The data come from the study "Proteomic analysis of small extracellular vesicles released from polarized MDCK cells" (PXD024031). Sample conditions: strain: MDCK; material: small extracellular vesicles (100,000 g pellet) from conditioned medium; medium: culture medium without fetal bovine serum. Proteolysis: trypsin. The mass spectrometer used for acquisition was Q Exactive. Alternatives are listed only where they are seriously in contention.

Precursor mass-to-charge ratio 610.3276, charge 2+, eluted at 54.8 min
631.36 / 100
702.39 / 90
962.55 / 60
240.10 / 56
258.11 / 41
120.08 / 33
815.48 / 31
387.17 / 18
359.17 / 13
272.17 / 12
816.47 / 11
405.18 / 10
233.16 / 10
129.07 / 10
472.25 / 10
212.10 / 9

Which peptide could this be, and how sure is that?
EQFIAPYVPR [firm]

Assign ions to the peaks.
272.17 (y_2), 631.36 (y_5), 702.39 (y_6), 815.48 (y_7), 962.55 (y_8), 258.11 (b_2), 405.18 (b_3), 240.10 (b_2-H2O), 387.17 (b_3-H2O), 120.08 (Imm-F)

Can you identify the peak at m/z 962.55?
m/z 962.55 represents y_8, namely the last 8 residues (FIAPYVPR), charge 1+.

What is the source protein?
Epidermal growth factor receptor kinase substrate 8 (A0A8C0RTH5), residues 544 to 553 (shared; other genes: 5).

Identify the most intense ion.
The signal at m/z 631.36 is annotated y_5: the last 5 residues (PYVPR), charge 1+.